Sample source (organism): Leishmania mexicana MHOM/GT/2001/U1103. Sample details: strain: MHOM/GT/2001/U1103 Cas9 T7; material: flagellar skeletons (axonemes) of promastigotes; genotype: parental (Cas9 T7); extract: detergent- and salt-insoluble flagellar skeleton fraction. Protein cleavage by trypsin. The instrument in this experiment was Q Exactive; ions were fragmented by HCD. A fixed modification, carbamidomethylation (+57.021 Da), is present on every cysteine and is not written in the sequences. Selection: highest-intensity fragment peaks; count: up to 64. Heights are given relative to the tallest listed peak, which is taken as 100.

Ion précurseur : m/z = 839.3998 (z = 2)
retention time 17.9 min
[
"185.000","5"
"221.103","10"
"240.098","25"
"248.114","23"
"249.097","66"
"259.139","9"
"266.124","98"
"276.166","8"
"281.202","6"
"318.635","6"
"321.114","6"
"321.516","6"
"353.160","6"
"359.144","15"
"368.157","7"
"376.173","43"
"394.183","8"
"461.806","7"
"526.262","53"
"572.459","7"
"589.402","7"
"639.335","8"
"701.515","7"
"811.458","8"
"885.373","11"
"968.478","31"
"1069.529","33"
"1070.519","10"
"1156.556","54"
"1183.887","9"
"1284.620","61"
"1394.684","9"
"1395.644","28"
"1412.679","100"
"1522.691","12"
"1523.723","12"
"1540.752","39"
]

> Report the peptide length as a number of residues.
The peptide is 14 residues long.

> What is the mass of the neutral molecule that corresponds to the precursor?
In daltons, 1676.785, from (m/z − 1.00728) × 2.

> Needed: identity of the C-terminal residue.
The residue is arginine (R).

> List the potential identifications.
HQQQSTSNQISYTR - 99%

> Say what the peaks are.
276.17 y2, 526.26 y4, 968.48 y8, 1069.53 y9, 1156.56 y10, 1284.62 y11, 1412.68 y12, 1540.75 y13, 266.12 b2, 394.18 b3, 259.14 y2-NH3, 1395.64 y12-NH3, 1523.72 y13-NH3, 248.11 b2-H2O, 249.10 b2-NH3, 376.17 b3-H2O

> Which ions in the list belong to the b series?
b2 and b3.

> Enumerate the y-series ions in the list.
y2, y4, y8, y9, y10, y11, y12 and y13.

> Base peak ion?
The peak at m/z 1412.679 is y12: the last 12 residues (QQSTSNQISYTR), charge 1+.